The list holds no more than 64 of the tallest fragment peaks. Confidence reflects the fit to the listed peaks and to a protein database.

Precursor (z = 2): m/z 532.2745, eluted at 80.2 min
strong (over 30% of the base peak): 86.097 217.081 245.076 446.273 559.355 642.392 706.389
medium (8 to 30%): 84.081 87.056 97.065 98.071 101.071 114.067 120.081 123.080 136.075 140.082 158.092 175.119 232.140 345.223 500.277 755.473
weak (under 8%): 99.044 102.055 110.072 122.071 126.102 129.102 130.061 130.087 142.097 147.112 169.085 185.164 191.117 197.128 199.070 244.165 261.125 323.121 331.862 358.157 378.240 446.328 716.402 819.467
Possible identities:
1. DEIM(ox)LTIGR | 0.99
Modifications: oxidation on M4
Calculated mass: 1062.5379 Da
Error: -3.3 ppm
Matched intensity: 66%
Cleavages seen: 7 of 8
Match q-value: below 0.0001
From protein: Ornithine aminotransferase (CHLRE_11g474800v5, A8JFR4)
Neutral mass: 1062.534 Da
Order not fixed by the main ion series: D1-E2
Matched peaks: 86.10 [immonium L/I]; 102.06 [immonium E]; 158.09 [y1-NH3]; 175.12 [y1]; 217.08 [a2]; 232.14 [y2]; 245.08 [b2]; 261.13 [int. IM(ox)]; 345.22 [y3]; 358.16 [b3]; 446.27 [y4]; 500.28 [p-CH4SO(2+)]; 559.36 [y5]; 642.39 [y6-CH4SO]; 706.39 [y6]; 755.47 [y7-CH4SO]; 819.47 [y7]

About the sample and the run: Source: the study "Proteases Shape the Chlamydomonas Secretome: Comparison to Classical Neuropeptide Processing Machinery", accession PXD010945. The origin of the sample is Chlamydomonas reinhardtii. Sample details: material: soluble secretome of mating gametes; extract: SDS-PAGE gel slice, tryptic digest. The protein sample was treated with trypsin for digestion. Mass spectrometer: Orbitrap Fusion.